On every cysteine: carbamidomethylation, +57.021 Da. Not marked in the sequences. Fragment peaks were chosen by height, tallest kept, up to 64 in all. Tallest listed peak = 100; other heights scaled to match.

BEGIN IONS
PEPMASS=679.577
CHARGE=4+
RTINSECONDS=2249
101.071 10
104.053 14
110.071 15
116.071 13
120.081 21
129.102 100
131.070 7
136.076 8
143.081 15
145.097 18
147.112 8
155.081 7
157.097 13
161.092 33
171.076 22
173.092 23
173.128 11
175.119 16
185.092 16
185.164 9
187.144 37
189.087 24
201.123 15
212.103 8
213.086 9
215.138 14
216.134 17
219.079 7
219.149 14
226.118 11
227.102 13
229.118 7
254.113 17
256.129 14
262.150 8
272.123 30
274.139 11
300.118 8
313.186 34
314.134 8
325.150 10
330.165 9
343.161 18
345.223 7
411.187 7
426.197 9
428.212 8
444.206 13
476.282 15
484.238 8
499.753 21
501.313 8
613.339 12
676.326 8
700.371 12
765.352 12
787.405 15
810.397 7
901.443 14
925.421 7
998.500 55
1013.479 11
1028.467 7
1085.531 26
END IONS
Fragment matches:
| m/z | ion |
|---|---|
| 175.119 | y1 +R |
| 262.150 | y2 +S |
| 476.282 | y4 +TL |
| 613.339 | y5 +H |
| 700.371 | y6 +S |
| 787.405 | y7 +S |
| 901.443 | y8 +N |
| 998.500 | y9 +P |
| 499.753 | y9^2 |
| 1085.531 | y10 +S |
| 765.352 | y14^2 |
| 1013.479 | y19^2 |
| 189.087 | b2 +TS |
| 171.076 | b2-H2O |
| 272.123 | b3-H2O |
| 343.161 | b4-H2O |
| 444.206 | b5-H2O |
| 161.092 | a2 |
| 256.129 | int TAT-H2O |
| 274.139 | int TAT |
| 300.118 | int DPS |
| 313.186 | int PSK |
| 314.134 | int SPE |
| 330.165 | int TID |
| 411.187 | int PSPE |
| 428.212 | int DPSK |
| 104.053 | Imm-M |
| 110.071 | Imm-H |
Call: TSTATIDPSKPSPESMSPNSSHTLSR
Match probability: 90%
Modified residues: none
Theoretical neutral mass: 2714.2817 Da
Bond coverage: 12 of 25
Protein: Ribosomal RNA-processing protein 8 (Rrp8, Q9DB85)
Taxon: Mus musculus
Measured neutral mass: 2714.279 Da

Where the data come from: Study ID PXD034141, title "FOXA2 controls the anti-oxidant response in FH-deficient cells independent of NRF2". Source organism: Mus musculus. Recorded for this sample: strain: Fh1-/- clone 1 cell line; material: cells; genotype: Fh1 knockout; time: 48 hours culture; extract: RIME immunoprecipitation, on-bead tryptic digest. The digest was prepared with trypsin. Instrument = Q Exactive HF; fragmentation = HCD.